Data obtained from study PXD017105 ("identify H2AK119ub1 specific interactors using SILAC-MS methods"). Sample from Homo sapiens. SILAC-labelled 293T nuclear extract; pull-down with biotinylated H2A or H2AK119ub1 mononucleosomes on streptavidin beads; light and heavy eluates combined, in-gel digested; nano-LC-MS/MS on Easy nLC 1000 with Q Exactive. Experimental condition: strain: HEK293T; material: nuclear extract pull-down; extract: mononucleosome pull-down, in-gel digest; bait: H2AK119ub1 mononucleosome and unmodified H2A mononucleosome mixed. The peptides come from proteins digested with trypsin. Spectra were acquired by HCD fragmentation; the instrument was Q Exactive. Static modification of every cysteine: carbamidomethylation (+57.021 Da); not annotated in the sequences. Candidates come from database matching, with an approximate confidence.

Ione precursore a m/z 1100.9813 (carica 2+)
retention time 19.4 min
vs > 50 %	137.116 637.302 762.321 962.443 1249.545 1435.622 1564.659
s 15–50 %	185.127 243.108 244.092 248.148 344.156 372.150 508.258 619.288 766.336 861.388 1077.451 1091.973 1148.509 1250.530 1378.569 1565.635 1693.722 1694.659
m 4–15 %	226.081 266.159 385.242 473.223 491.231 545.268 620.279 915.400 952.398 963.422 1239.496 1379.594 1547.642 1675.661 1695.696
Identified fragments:
mz,ion
185.127,y1
226.081,b3-NH3
243.108,b3
244.092,NE internal
248.148,EK(+8)-H2O internal
266.159,EK(+8) internal
344.156,a4
372.150,b4
385.242,y3
491.231,b5-NH3
508.258,b5
545.268,y4
619.288,b6-H2O
620.279,b6-NH3
637.302,b6
762.321,y6
766.336,b7
861.388,y7
915.400,y16²⁺
952.398,b9
962.443,y8
1077.451,y9
1091.973,precursor-H2O²⁺
1148.509,y10
1249.545,y11
1378.569,y12
1435.622,y13
1547.642,y14-NH3
1564.659,y14
1675.661,y15-H2O
1693.722,y15
Shortlist:
#1 AGNEK(+8)EEGETADTVGCCSLR(+10): 0.99
PTMs: a heavy SILAC label on K5 and a heavy SILAC label on R20
Error: -0.5 ppm
Cleavages seen: 15 of 19
Source protein: DNA topoisomerase 1 (TOP1, P11387)
Position in protein: 489-508
Taxon: Homo sapiens
Precursor neutral mass: 2199.948 Da